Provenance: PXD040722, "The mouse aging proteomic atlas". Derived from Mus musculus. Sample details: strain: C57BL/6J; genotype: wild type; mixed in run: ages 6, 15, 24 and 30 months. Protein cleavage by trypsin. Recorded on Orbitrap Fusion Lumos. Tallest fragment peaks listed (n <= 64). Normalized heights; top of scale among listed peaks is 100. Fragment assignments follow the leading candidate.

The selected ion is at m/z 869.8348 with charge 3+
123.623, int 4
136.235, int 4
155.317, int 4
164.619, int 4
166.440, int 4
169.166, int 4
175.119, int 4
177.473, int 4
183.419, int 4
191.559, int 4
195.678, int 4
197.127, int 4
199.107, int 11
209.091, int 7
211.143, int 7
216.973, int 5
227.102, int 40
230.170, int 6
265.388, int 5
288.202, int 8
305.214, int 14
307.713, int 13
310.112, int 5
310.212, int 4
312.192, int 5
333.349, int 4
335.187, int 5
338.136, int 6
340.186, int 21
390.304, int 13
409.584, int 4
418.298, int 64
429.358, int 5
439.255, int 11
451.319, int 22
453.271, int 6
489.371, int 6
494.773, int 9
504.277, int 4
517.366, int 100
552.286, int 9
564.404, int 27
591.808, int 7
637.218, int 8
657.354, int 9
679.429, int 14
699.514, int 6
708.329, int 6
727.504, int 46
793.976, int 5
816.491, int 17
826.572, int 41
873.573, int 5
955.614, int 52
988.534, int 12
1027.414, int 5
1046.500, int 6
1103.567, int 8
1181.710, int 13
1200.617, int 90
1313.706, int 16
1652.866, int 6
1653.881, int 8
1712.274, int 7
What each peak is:
| m/z | ion |
|---|---|
| 197.127 | int VP |
| 199.107 | int EP-CO |
| 209.091 | int EP-H2O |
| 211.143 | int PI |
| 227.102 | int EP |
| 305.214 | cleaved tag |
| 310.112 | int GDH |
| 310.212 | int VPI |
| 340.186 | int PEI |
| 390.304 | a1 |
| 418.298 | b1 |
| 439.255 | int PIVE |
| 451.319 | y1 |
| 453.271 | int PEIL |
| 489.371 | a2 |
| 494.773 | y6++ |
| 517.366 | b2 |
| 552.286 | y7++ |
| 564.404 | y2 |
| 591.808 | y8-H2O++ |
| 637.218 | int PDGDHD |
| 657.354 | y9++ |
| 679.429 | y3 |
| 727.504 | b4 |
| 816.491 | y4 |
| 826.572 | b5 |
| 955.614 | b6 |
| 988.534 | y6 |
| 1103.567 | y7 |
| 1181.710 | b8 |
| 1200.617 | y8 |
| 1313.706 | y9 |
| 1652.866 | y12 |
| 1653.881 | y12 isotope |
Candidate: [TMTpro]-IVPIVEPEILPDGDHDLK[TMTpro]
P(correct): 99%
Modified residues: a TMTpro tag on the N-terminus and a TMTpro tag on K18 | Molecular formula: C107[13C]14H197N23[15N]4O35 | Calculated mass: 2606.4816 Da | Mass error: +0.4 ppm | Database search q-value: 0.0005 | Termini: one end was not made by the enzyme